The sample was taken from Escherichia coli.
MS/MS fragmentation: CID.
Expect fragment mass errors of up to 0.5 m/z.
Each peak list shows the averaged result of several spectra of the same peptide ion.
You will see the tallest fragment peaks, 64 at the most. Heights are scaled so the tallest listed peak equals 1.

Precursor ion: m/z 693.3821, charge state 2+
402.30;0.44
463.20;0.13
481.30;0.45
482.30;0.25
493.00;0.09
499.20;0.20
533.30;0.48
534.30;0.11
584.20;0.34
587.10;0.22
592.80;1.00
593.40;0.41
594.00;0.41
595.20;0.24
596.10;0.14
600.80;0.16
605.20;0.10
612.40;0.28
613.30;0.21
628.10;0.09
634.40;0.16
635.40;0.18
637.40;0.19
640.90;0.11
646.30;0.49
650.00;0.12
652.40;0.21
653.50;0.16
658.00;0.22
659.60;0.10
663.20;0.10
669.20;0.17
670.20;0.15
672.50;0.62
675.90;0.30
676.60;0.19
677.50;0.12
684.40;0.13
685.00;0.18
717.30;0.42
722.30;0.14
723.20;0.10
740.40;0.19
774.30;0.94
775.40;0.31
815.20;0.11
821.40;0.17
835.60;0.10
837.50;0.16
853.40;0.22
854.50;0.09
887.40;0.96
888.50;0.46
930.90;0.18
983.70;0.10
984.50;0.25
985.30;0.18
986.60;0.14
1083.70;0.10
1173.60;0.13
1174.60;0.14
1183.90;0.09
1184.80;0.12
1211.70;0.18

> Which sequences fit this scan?
SNPTVIGAIMVQR
Confidence: firm

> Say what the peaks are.
592.80,y11^2
887.40,y8
774.30,y7
646.30,y5
533.30,y4
888.50,y8 13C
481.30,b5-H2O
402.30,y3
717.30,y6
775.40,y7 13C
612.40,b6
984.50,b10
853.40,b9
499.20,b5
740.40,b8
1211.70,b12
669.20,b7
986.60,y9
722.30,b8-H2O
684.40,prec-H2O^2
650.00,y12^2
1184.80,y11
534.30,y4 13C
1083.70,b11
854.50,b9 13C

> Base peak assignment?
m/z: 592.80 | Ion: y11^2 | Description: the last 11 residues (PTVIGAIMVQR), charge 2+